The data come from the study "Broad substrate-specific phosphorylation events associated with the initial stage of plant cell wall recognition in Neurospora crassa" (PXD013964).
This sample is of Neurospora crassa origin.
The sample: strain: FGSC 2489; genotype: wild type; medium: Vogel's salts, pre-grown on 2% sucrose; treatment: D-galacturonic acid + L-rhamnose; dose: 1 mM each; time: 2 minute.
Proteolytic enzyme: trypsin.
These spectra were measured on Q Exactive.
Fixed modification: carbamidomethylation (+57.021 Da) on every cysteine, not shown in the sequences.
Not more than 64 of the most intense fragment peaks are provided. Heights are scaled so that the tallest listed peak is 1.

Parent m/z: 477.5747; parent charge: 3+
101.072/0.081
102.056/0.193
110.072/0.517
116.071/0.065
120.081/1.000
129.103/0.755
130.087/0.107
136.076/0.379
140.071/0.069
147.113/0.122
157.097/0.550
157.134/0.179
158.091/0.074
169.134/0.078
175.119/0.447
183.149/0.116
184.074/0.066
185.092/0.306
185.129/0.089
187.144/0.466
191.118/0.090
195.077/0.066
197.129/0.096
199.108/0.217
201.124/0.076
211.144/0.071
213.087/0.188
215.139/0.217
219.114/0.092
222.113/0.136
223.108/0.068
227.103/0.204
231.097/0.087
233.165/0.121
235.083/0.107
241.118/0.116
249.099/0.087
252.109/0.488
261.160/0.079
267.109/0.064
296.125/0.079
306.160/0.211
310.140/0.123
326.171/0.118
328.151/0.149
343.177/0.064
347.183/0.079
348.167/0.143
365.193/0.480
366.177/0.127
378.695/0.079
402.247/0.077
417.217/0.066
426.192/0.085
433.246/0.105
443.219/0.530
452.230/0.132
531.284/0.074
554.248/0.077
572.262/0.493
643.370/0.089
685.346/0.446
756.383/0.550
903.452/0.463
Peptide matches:
#1 SPETLFALEHMR (confidence 99%)
PTMs: none
Calculated mass: 1429.7024 Da
Precursor mass error: -0.1 ppm
Explained intensity: 69%
Backbone bonds with an ion: 8 of 11
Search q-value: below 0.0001
Neutral mass: 1429.702 Da
Peak identities:
| m/z | ion |
|---|---|
| 175.12 | y1 |
| 306.16 | y2 |
| 443.22 | y3 |
| 222.11 | y3²⁺ |
| 572.26 | y4 |
| 685.35 | y5 |
| 343.18 | y5²⁺ |
| 756.38 | y6 |
| 378.70 | y6²⁺ |
| 903.45 | y7 |
| 452.23 | y7²⁺ |
| 185.09 | b2 |
| 158.09 | y1-NH3 |
| 426.19 | y3-NH3 |
| 554.25 | y4-H2O |
| 296.13 | b3-H2O |
| 157.10 | a2 |
| 157.13 | int. AL-CO |
| 185.13 | int. AL |
| 187.14 | int. TL-CO |
| 191.12 | int. FA-CO |
| 197.13 | int. TL-H2O |
| 199.11 | int. PE-CO |
| 213.09 | int. ET-H2O |
| 215.14 | int. TL |
| 219.11 | int. FA |
| 227.10 | int. PE |
| 231.10 | int. ET |
| 233.17 | int. LF-CO |
| 249.10 | int. EH-H2O |
| 261.16 | int. LF |
| 267.11 | int. EH |
| 310.14 | int. PET-H2O |
| 328.15 | int. PET |
| 433.25 | int. TLFA |
| 102.06 | immonium E |
| 110.07 | immonium H |
| 120.08 | immonium F |